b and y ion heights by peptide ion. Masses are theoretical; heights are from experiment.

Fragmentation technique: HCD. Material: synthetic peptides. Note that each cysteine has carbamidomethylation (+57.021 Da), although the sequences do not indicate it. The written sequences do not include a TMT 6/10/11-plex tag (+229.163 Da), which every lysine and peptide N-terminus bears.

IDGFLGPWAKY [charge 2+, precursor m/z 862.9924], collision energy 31
950.530 | 999 "y6"
772.456 | 919 "b10 2+"
1267.704 | 809 "y9"
458.281 | 789 "b2"
775.455 | 709 "b5"
662.371 | 569 "b4"
893.508 | 559 "y5"
832.477 | 529 "b6"
1063.614 | 430 "y7"
1382.731 | 410 "y10"
539.339 | 400 "y2"
343.254 | 280 "b1"
610.376 | 260 "y3"
1115.609 | 230 "b8"
1186.646 | 230 "b9"
515.303 | 220 "b3"
1210.682 | 130 "y8"
929.529 | 70 "b7"

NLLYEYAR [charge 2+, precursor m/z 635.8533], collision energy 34
175.119 | 999 "y1"
862.487 | 979 "b5"
570.381 | 719 "b3"
409.219 | 659 "y3"
344.213 | 509 "b1"
457.297 | 490 "b2"
733.445 | 440 "b4"
927.493 | 300 "y7"
1025.551 | 270 "b6"
701.325 | 250 "y5"
814.409 | 230 "y6"
1096.588 | 210 "b7"
538.262 | 80 "y4"
246.156 | 70 "y2"

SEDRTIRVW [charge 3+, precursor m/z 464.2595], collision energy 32
473.267 | 999 "y7 2+"
446.245 | 899 "b2"
415.753 | 759 "y6 2+"
561.272 | 589 "b3"
674.398 | 559 "y5"
205.097 | 320 "y1"
573.351 | 300 "y4"
466.256 | 210 "b6 2+"
359.190 | 190 "b4 2+"
460.267 | 180 "y3"
317.202 | 150 "b1"
409.714 | 120 "b5 2+"
304.166 | 90 "y2"
593.841 | 70 "b8 2+"

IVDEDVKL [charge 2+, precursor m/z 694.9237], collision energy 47
343.254 | 999 "b1"
801.419 | 799 "b5"
557.350 | 599 "b3"
489.360 | 370 "y2"
588.428 | 330 "y3"
442.323 | 300 "b2"
686.392 | 120 "b4"
900.488 | 90 "b6"
832.498 | 80 "y5"
703.455 | 50 "y4"
947.525 | 50 "y6"
1046.593 | 30 "y7"

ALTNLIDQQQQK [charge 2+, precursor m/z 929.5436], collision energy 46
301.207 | 999 "b1"
629.382 | 669 "b4"
414.291 | 500 "b2"
515.339 | 360 "b3"
376.276 | 240 "y1"
742.466 | 210 "b5"
504.334 | 130 "y2"
970.577 | 90 "b7"
615.356 | 70 "y8 2+"
632.393 | 60 "y3"
855.550 | 40 "b6"
760.451 | 30 "y4"
888.510 | 20 "y5"
1003.537 | 20 "y6"
1098.636 | 10 "b8"

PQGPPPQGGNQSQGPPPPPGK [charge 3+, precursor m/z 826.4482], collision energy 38
627.403 | 999 "y4"
724.456 | 809 "y5"
530.350 | 609 "y3"
512.303 | 569 "b3"
362.731 | 529 "y5 2+"
314.205 | 509 "y4 2+"
821.508 | 450 "y6"
411.258 | 440 "y6 2+"
609.356 | 260 "b4"
931.520 | 250 "b7"
455.282 | 220 "b2"
459.784 | 190 "y7 2+"
265.679 | 130 "y3 2+"
918.561 | 130 "y7"
376.276 | 120 "y1"
433.297 | 110 "y2"
975.582 | 100 "y8"
1159.606 | 90 "b10"
1045.563 | 80 "b9"
706.409 | 70 "b5"
988.541 | 70 "b8"

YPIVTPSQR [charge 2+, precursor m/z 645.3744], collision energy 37
897.515 | 999 "y8"
393.234 | 629 "b1"
175.119 | 340 "y1"
702.439 | 160 "b4"
803.486 | 160 "b5"
603.370 | 140 "b3"
687.378 | 140 "y6"
487.262 | 130 "y4"
588.310 | 100 "y5"
800.462 | 60 "y7"
490.286 | 50 "b2"
303.178 | 40 "y2"
390.210 | 30 "y3"
987.571 | 20 "b7"
449.261 | 10 "y8 2+"

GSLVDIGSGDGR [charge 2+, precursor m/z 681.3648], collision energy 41
232.140 | 999 "y2"
701.403 | 739 "b5"
661.326 | 549 "y7"
487.308 | 300 "b3"
374.224 | 260 "b2"
586.376 | 150 "b4"
175.119 | 140 "y1"
287.192 | 100 "b1"
548.242 | 80 "y6"
776.353 | 60 "y8"
814.487 | 50 "b6"
871.509 | 50 "b7"
1130.589 | 40 "b10"
404.189 | 30 "y4"
491.221 | 30 "y5"
875.422 | 30 "y9"
1075.538 | 30 "y11"
347.167 | 20 "y3"
958.541 | 20 "b8"
988.506 | 20 "y10"
1015.562 | 10 "b9"

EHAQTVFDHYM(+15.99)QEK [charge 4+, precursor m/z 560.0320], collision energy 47
359.213 | 999 "b1"
496.272 | 779 "b2"
248.639 | 589 "b2 2+"
376.276 | 400 "y1"
567.309 | 300 "b3"
348.187 | 260 "b4 2+"
505.318 | 200 "y2"
633.377 | 140 "y3"
284.158 | 100 "b3 2+"
398.711 | 100 "b5 2+"
695.367 | 70 "b4"
390.710 | 50 "y4 2+"
796.415 | 30 "b5"
448.245 | 20 "b6 2+"
579.293 | 20 "b8 2+"
780.412 | 20 "y4"
1157.579 | 20 "b8"
472.241 | 10 "y5 2+"
540.771 | 10 "y6 2+"
647.823 | 10 "b9 2+"

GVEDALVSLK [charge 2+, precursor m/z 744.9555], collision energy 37
630.330 | 999 "b4"
814.451 | 669 "b6"
576.392 | 629 "y3"
376.276 | 569 "y1"
701.367 | 509 "b5"
913.519 | 440 "b7"
859.581 | 370 "y6"
675.460 | 320 "y4"
287.192 | 240 "b1"
489.360 | 230 "y2"
386.260 | 220 "b2"
515.303 | 210 "b3"
1000.551 | 200 "b8"
788.544 | 140 "y5"
1103.651 | 110 "y8"
974.608 | 100 "y7"
1113.635 | 60 "b9"
1202.719 | 30 "y9"

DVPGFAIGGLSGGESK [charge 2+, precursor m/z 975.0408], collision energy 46
345.197 | 999 "b1"
444.266 | 180 "b2"
376.276 | 80 "y1"
463.308 | 80 "y2"
598.340 | 70 "b4"
745.408 | 50 "b5"
541.318 | 30 "b3"
706.393 | 30 "y5"
793.425 | 30 "y6"
816.445 | 30 "b6"
649.372 | 20 "y4"
1020.552 | 20 "y9"
592.350 | 10 "y3"

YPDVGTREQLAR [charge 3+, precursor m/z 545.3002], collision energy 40
515.294 | 999 "y9 2+"
605.313 | 799 "b3"
175.119 | 509 "y1"
393.234 | 450 "b1"
621.333 | 200 "y11 2+"
616.341 | 170 "y5"
638.330 | 130 "b9 2+"
487.299 | 120 "y4"
246.156 | 70 "y2"
359.240 | 60 "y3"
704.382 | 60 "b4"
730.391 | 60 "b11 2+"
761.403 | 60 "b5"
694.872 | 50 "b10 2+"
465.759 | 40 "y8 2+"
574.301 | 40 "b8 2+"
873.490 | 40 "y7"
509.780 | 30 "b7 2+"
386.725 | 20 "y6 2+"
437.249 | 20 "y7 2+"
490.286 | 20 "b2"
572.807 | 20 "y10 2+"
862.451 | 10 "b6"
1275.653 | 10 "b9"